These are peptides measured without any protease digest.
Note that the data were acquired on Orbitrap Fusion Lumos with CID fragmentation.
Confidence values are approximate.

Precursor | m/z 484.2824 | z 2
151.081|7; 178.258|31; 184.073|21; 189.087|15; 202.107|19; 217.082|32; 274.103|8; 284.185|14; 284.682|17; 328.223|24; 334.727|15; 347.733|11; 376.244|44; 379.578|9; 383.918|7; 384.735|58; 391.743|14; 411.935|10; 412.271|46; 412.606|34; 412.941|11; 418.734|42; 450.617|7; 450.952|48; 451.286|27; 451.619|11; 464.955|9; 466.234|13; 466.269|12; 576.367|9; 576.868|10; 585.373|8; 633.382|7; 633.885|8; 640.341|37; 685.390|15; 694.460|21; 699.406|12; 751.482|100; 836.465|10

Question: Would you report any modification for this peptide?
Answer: No.

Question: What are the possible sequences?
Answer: SEGPLRPVL (99%)

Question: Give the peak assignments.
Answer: {"a2": 189.087, "b2": 217.082, "b3": 274.103, "y3": 328.223, "y6^2": 347.733, "y7^2": 376.244, "b8^2": 418.734, "b5-H2O": 466.234, "b6": 640.341, "y6": 694.460, "y7": 751.482, "b8": 836.465}